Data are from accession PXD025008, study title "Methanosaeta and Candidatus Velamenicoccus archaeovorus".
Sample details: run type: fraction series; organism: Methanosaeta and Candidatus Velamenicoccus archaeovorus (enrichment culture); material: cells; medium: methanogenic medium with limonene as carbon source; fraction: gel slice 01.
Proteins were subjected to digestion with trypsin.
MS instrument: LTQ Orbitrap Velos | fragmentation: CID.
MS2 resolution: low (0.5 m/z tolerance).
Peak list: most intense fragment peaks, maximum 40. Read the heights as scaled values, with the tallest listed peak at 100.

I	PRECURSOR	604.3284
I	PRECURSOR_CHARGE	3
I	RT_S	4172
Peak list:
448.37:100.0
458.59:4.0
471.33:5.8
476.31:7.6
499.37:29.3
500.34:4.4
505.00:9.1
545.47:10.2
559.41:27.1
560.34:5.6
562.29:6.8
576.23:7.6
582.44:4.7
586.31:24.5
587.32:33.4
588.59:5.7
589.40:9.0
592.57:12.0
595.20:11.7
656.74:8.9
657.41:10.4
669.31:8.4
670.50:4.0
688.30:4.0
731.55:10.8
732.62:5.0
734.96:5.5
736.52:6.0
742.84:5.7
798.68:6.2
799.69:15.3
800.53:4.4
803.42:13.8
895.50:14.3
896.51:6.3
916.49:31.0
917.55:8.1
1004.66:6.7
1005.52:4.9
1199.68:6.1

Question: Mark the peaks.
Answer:
mz,ion
499.37,y4
669.31,y6
895.50,y8
448.37,y8++
505.00,y9++
562.29,y10++
734.96,y13++
799.69,y14++
589.40,b5
688.30,b6
803.42,b7
916.49,b8
1199.68,b11
656.74,b12++
500.34,y4 iso1
670.50,y6 iso1
896.51,y8 iso1
917.55,b8 iso1

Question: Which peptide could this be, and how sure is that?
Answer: NVEFVVDIPEGLPQVR [0.99]